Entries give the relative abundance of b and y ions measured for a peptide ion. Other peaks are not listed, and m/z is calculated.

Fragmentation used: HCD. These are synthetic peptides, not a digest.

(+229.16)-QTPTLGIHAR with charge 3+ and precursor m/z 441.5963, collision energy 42
175.119 : 48 = y1 | 192.111 : 24 = y3(2+) |
246.156 : 25 = y2 | 248.653 : 2 = y4(2+) |
277.164 : 3 = y5(2+) | 358.229 : 72 = b1 |
383.215 : 36 = y3 | 432.756 : 5 = y8(2+) |
459.276 : 100 = b2 | 496.299 : 9 = y4 |
553.320 : 48 = y5 | 556.329 : 2 = b3 |
657.377 : 18 = b4 | 666.405 : 16 = y6 |
767.452 : 4 = y7 | 770.461 : 2 = b5 |
827.482 : 3 = b6 | 864.505 : 1 = y8

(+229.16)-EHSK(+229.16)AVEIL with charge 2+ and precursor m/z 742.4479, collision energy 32
245.186 : 1 = y2 | 359.213 : 13 = b1 |
470.784 : 9 = b4(2+) | 496.272 : 5 = b2 |
506.303 : 21 = b5(2+) | 555.837 : 36 = b6(2+) |
563.345 : 3 = y8(2+) | 583.304 : 3 = b3 |
620.359 : 100 = b7(2+) | 676.901 : 64 = b8(2+) |
901.592 : 2 = y6 | 988.624 : 5 = y7 |
1125.683 : 7 = y8

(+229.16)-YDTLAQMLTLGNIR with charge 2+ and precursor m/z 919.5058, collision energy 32
175.119 : 35 = y1 | 288.203 : 6 = y2 |
393.234 : 33 = b1 | 402.246 : 3 = y3 |
459.267 : 14 = y4 | 508.260 : 100 = b2 |
572.352 : 11 = y5 | 609.308 : 30 = b3 |
673.399 : 18 = y6 | 722.392 : 42 = b4 |
723.393 : 7 = y13(2+) | 786.483 : 17 = y7 |
793.429 : 36 = b5 | 917.524 : 24 = y8 |
921.488 : 35 = b6 | 1045.582 : 31 = y9 |
1052.528 : 27 = b7 | 1116.619 : 46 = y10 |
1165.612 : 26 = b8 | 1229.703 : 18 = y11 |
1266.660 : 15 = b9 | 1330.751 : 70 = y12 |
1379.744 : 6 = b10 | 1436.766 : 4 = b11 |
1445.778 : 38 = y13 | 1550.809 : 6 = b12 |
1663.893 : 11 = b13

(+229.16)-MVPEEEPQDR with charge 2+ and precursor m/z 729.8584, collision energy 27
175.119 : 57 = y1 | 290.146 : 3 = y2 |
361.211 : 48 = b1 | 460.279 : 100 = b2 |
500.223 : 3 = y8(2+) | 515.257 : 57 = y4 |
549.757 : 2 = y9(2+) | 644.300 : 23 = y5 |
686.374 : 11 = b4 | 773.342 : 11 = y6 |
815.417 : 21 = b5 | 944.460 : 43 = b6 |
999.438 : 60 = y8 | 1098.506 : 11 = y9 |
1169.571 : 2 = b8 | 1284.598 : 14 = b9

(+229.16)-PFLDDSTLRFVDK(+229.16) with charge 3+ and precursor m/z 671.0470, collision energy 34
376.276 : 41 = y1 | 447.274 : 2 = y5(2+) |
474.291 : 5 = b2 | 491.303 : 14 = y2 |
503.816 : 3 = y6(2+) | 554.340 : 2 = y7(2+) |
587.375 : 5 = b3 | 590.371 : 10 = y3 |
597.856 : 100 = y8(2+) | 637.851 : 13 = b9(2+) |
655.369 : 55 = y9(2+) | 702.402 : 24 = b4 |
711.385 : 2 = b10(2+) | 712.883 : 5 = y10(2+) |
737.440 : 14 = y4 | 760.919 : 2 = b11(2+) |
769.425 : 7 = y11(2+) | 817.429 : 34 = b5 |
818.433 : 37 = b12(2+) | 842.959 : 4 = y12(2+) |
904.461 : 3 = b6 | 1005.509 : 5 = b7

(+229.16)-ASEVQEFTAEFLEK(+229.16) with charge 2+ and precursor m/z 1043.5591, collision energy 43
301.207 : 41 = b1 | 376.276 : 46 = y1 |
388.239 : 37 = b2 | 505.318 : 27 = y2 |
517.282 : 100 = b3 | 616.350 : 40 = b4 |
618.402 : 14 = y3 | 744.409 : 40 = b5 |
765.471 : 14 = y4 | 873.452 : 44 = b6 |
894.513 : 7 = y5 | 965.551 : 10 = y6 |
1020.520 : 13 = b7 | 1066.598 : 6 = y7 |
1121.568 : 8 = b8 | 1213.667 : 5 = y8 |
1321.647 : 4 = b10

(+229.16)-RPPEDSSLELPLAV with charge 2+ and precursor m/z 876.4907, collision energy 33
118.086 : 1 = y1 | 189.123 : 6 = y2 |
302.207 : 3 = y3 | 386.271 : 13 = b1 |
399.260 : 37 = y4 | 499.759 : 3 = b7(2+) |
512.344 : 4 = y5 | 556.301 : 10 = b8(2+) |
620.822 : 93 = b9(2+) | 677.364 : 100 = b10(2+) |
709.419 : 2 = b4 | 725.891 : 45 = b11(2+) |
782.433 : 45 = b12(2+) | 817.951 : 24 = b13(2+) |
824.446 : 14 = b5 | 998.510 : 2 = b7 |
1111.594 : 3 = b8 | 1240.637 : 39 = b9 |
1353.721 : 38 = b10

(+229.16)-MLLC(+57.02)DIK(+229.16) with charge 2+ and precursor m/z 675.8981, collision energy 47
361.211 : 100 = b1 | 376.276 : 38 = y1 |
474.295 : 55 = b2 | 489.360 : 40 = y2 |
587.379 : 20 = b3 | 604.387 : 8 = y3 |
747.409 : 5 = b4 | 764.417 : 10 = y4 |
862.436 : 27 = b5 | 877.501 : 5 = y5 |
975.520 : 1 = b6 | 990.586 : 2 = y6

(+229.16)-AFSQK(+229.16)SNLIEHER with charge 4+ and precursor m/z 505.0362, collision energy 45
175.119 : 100 = y1 | 301.207 : 73 = b1 |
304.162 : 23 = y2 | 441.220 : 51 = y3 |
448.276 : 64 = b2 | 510.816 : 46 = b5(2+) |
535.308 : 33 = b3 | 554.332 : 34 = b6(2+) |
570.263 : 66 = y4 | 611.353 : 71 = b7(2+) |
663.366 : 17 = b4 | 667.895 : 2 = b8(2+) |
677.886 : 2 = y9(2+) | 683.347 : 33 = y5 |
796.431 : 7 = y6 | 910.474 : 3 = y7 |
997.506 : 3 = y8

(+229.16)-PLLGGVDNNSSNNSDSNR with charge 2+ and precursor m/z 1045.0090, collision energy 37
175.119 : 35 = y1 | 289.162 : 8 = y2 |
376.194 : 100 = y3 | 440.307 : 95 = b2 |
491.221 : 7 = y4 | 553.391 : 58 = b3 |
578.253 : 8 = y5 | 610.413 : 22 = b4 |
667.434 : 30 = b5 | 692.296 : 12 = y6 |
766.502 : 18 = b6 | 881.529 : 41 = b7 |
893.371 : 6 = y8 | 980.403 : 8 = y9 |
995.572 : 8 = b8 | 1109.615 : 9 = b9 |
1208.489 : 37 = y11 | 1479.605 : 7 = y14 |
1536.627 : 11 = y15

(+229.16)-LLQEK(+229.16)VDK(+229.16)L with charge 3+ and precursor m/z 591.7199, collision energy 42
343.254 : 86 = b1 | 456.338 : 41 = b2 |
489.360 : 100 = y2 | 530.860 : 17 = y5(2+) |
535.852 : 22 = b5(2+) | 584.397 : 28 = b3 |
585.387 : 17 = b6(2+) | 595.381 : 11 = y6(2+) |
604.387 : 29 = y3 | 642.900 : 73 = b7(2+) |
659.411 : 30 = y7(2+) | 703.455 : 23 = y4 |
713.440 : 25 = b4 | 715.953 : 43 = y8(2+) |
1060.713 : 3 = y5 | 1189.756 : 4 = y6 |
1284.793 : 3 = b7